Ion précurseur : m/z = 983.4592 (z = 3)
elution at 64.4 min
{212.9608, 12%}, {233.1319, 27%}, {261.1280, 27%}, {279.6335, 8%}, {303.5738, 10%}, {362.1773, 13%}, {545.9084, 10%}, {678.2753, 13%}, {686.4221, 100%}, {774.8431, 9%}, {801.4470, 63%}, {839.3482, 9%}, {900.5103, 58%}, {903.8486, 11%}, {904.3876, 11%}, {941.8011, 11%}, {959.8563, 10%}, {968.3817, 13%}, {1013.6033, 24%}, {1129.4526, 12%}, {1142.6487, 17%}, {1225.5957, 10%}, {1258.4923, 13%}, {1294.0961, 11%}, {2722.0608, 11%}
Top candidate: M(ox)LTGSGDPKEEEEEEEELVDPLTTVR
Confidence: highly likely, 90%
Modified residues: oxidation on M1
Chemical formula: C122H198N30O52S
Calculated monoisotopic mass: 2947.3492 Da
Explained intensity: 77%
Cleavages seen: 9 of 25
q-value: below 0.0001
Neutral mass: 2947.356 Da
Residues the ladder does not order: M1-L2, G4-D7, P8-E15, P21-R26
Annotated peaks:
y6: 686.42
y7: 801.45
y8: 900.51
a2: 233.13
b2: 261.13
y9: 1013.60
y10: 1142.65
b17 2+: 968.38
b7: 678.28
b3: 362.18
b16 2+: 903.85
y23 2+: 1294.10
b17-NH3 2+: 959.86
b15 2+: 839.35

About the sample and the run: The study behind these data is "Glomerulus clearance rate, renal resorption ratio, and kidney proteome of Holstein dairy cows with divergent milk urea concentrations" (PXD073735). The material is from Bos taurus. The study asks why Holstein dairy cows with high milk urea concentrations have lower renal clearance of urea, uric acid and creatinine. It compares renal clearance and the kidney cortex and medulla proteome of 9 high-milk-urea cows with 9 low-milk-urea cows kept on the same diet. The sample: strain: German Holstein; material: kidney cortex and medulla; medium: total mixed ration, 15% crude protein. The proteins had been digested by trypsin. Instrument | Q Exactive HF.